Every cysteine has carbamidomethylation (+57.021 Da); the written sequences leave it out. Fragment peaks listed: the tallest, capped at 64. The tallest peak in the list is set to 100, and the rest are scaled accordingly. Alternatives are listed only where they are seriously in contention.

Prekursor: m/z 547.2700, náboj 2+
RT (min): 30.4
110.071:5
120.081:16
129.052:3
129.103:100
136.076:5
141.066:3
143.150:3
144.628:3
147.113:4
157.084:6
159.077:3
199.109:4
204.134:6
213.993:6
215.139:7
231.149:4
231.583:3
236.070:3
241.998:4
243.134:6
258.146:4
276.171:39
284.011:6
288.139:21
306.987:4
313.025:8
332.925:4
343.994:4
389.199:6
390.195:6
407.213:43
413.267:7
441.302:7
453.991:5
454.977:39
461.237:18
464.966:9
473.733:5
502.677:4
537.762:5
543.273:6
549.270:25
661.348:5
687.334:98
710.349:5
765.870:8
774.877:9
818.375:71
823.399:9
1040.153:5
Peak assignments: Imm-F 120.081 | y1-H2O 129.103 | y1 147.113 | y2 204.134 | b2 276.171 | b3-H2O 389.199 | y4 390.195 | b3 407.213 | y5 461.237 | y9(2+) 473.733 | y7 687.334 | y8 818.375
Assignment: FKMPEAGEGK [0.90]
Mods: none | Molecular formula: C48H76N12O15S | Bonds covered: 7 of 9 | Protein match: X antigen family member 2 (XAGE2, Q96GT9) | Position in protein: 99-108 | Protein's organism: Homo sapiens | Observed mass: 1092.525 Da | Stretches of unproven order: P4-E5, G7-E8

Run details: The sample comes from Homo sapiens. Note that fragmentation was by HCD.